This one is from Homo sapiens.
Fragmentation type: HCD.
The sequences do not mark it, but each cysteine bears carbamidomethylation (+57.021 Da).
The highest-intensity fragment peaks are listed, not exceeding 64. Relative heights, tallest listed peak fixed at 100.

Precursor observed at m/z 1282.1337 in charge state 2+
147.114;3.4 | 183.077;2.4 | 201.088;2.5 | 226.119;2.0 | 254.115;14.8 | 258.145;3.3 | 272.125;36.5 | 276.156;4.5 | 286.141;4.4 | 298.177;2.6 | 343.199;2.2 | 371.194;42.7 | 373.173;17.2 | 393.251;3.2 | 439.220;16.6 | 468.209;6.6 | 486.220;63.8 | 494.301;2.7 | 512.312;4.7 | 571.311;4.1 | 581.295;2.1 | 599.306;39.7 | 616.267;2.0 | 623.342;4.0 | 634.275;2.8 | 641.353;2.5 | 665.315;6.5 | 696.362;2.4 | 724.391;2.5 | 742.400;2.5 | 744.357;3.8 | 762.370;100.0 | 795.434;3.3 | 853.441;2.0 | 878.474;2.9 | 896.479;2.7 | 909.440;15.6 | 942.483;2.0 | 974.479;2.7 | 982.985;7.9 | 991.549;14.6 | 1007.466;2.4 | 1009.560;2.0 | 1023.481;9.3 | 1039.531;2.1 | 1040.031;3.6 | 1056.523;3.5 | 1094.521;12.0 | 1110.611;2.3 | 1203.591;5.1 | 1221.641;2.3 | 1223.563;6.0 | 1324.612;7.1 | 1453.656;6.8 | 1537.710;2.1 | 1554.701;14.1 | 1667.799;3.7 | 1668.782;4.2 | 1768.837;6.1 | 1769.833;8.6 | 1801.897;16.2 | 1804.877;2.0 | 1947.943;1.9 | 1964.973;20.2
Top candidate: (+42.01)-ASAVDLPVTLTETEANFPPEYEK
How sure: firm
Also possible: none found
Precursor mass error: +5.9 ppm | Bonds covered: 20 of 22 | Source protein: Pre-mRNA-processing factor 39 (PRPF39, Q86UA1) | Observed mass: 2562.253 Da | Order taken from the database: A1-S2, P19-E20
Peaks accounted for:
147.114;3.4 (y1) | 183.077;2.4 (b2-18) | 201.088;2.5 (b2) | 226.119;2.0 (?) | 254.115;14.8 (b3-18) | 258.145;3.3 (y2-18) | 272.125;36.5 (b3) | 276.156;4.5 (y2) | 286.141;4.4 (internal-AVD) | 298.177;2.6 (internal-PVT) | 343.199;2.2 (a4) | 371.194;42.7 (b4) | 373.173;17.2 (internal-SAVD) | 393.251;3.2 (?) | 439.220;16.6 (y3) | 468.209;6.6 (b5-18) | 486.220;63.8 (b5) | 494.301;2.7 (?) | 512.312;4.7 (internal-PVTLT) | 571.311;4.1 (a6) | 581.295;2.1 (b6-18) | 599.306;39.7 (b6) | 616.267;2.0 (internal-PPEYE) | 623.342;4.0 (?) | 634.275;2.8 (?) | 641.353;2.5 (internal-PVTLTE) | 665.315;6.5 (y5) | 696.362;2.4 (b7) | 724.391;2.5 (?) | 742.400;2.5 (?) | 744.357;3.8 (y6-18) | 762.370;100.0 (y6) | 795.434;3.3 (b8) | 853.441;2.0 (?) | 878.474;2.9 (b9-18) | 896.479;2.7 (b9) | 909.440;15.6 (y7) | 942.483;2.0 (?) | 974.479;2.7 (y17-17^2) | 982.985;7.9 (y17^2) | 991.549;14.6 (b10-18) | 1007.466;2.4 (?) | 1009.560;2.0 (b10) | 1023.481;9.3 (y8) | 1039.531;2.1 (y18^2) | 1040.031;3.6 (y18^2 iso1) | 1056.523;3.5 (?) | 1094.521;12.0 (y9) | 1110.611;2.3 (b11) | 1203.591;5.1 (?) | 1221.641;2.3 (b12-18) | 1223.563;6.0 (y10) | 1324.612;7.1 (y11) | 1453.656;6.8 (y12) | 1537.710;2.1 (?) | 1554.701;14.1 (y13) | 1667.799;3.7 (y14) | 1668.782;4.2 (?) | 1768.837;6.1 (y15) | 1769.833;8.6 (y15 iso1) | 1801.897;16.2 (b17) | 1804.877;2.0 (?) | 1947.943;1.9 (y17-17) | 1964.973;20.2 (y17)